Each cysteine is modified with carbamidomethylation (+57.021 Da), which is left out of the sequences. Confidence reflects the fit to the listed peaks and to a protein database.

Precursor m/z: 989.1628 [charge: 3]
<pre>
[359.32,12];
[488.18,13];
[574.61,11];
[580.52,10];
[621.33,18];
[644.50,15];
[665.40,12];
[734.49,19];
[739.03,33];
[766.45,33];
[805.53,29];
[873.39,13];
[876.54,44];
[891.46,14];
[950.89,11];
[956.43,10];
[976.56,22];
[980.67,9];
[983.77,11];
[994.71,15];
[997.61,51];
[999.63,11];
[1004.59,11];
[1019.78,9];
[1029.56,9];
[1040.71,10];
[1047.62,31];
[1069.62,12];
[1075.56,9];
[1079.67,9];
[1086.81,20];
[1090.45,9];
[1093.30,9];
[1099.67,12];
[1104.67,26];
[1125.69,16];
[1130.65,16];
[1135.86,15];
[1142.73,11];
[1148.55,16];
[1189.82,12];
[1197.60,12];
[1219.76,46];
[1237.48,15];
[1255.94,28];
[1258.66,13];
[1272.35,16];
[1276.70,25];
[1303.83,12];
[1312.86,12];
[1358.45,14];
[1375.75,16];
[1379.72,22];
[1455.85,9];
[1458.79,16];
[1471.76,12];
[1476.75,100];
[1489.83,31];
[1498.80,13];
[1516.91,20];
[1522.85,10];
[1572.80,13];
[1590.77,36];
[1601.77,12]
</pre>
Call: GLDLEHTPLATQVNPCDDLAALFDALR
How sure: very strong
Theoretical neutral mass: 2964.4651 Da
Precursor mass error: +0.5 ppm
Intensity explained: 55%
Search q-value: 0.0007
Peaks accounted for:
<pre>
[359.32,12] (y3);
[488.18,13] (none);
[574.61,11] (none);
[580.52,10] (none);
[621.33,18] (y5);
[644.50,15] (none);
[665.40,12] (b6);
[734.49,19] (y6);
[739.03,33] (y13(2+));
[766.45,33] (b7);
[805.53,29] (y7);
[873.39,13] (none);
[876.54,44] (y8);
[891.46,14] (none);
[950.89,11] (none);
[956.43,10] (none);
[976.56,22] (b9);
[980.67,9] (none);
[983.77,11] (none);
[994.71,15] (none);
[997.61,51] (none);
[999.63,11] (none);
[1004.59,11] (none);
[1019.78,9] (none);
[1029.56,9] (b10-H2O);
[1040.71,10] (none);
[1047.62,31] (b10);
[1069.62,12] (none);
[1075.56,9] (none);
[1079.67,9] (none);
[1086.81,20] (none);
[1090.45,9] (none);
[1093.30,9] (none);
[1099.67,12] (none);
[1104.67,26] (y10);
[1125.69,16] (none);
[1130.65,16] (b11-H2O);
[1135.86,15] (none);
[1142.73,11] (none);
[1148.55,16] (b11);
[1189.82,12] (none);
[1197.60,12] (none);
[1219.76,46] (y11 or y22(2+));
[1237.48,15] (none);
[1255.94,28] (none);
[1258.66,13] (b12-H2O);
[1272.35,16] (none);
[1276.70,25] (b12);
[1303.83,12] (none);
[1312.86,12] (none);
[1358.45,14] (none);
[1375.75,16] (b13);
[1379.72,22] (y12);
[1455.85,9] (none);
[1458.79,16] (y13-H2O);
[1471.76,12] (b14-H2O);
[1476.75,100] (y13);
[1489.83,31] (b14);
[1498.80,13] (none);
[1516.91,20] (none);
[1522.85,10] (none);
[1572.80,13] (y14-H2O);
[1590.77,36] (y14);
[1601.77,12] (none)
</pre>

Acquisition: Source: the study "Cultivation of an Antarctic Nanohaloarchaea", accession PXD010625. The peptides come from proteins digested with trypsin. Instrument = Orbitrap Fusion Lumos. Fragment tolerance: 0.5 m/z.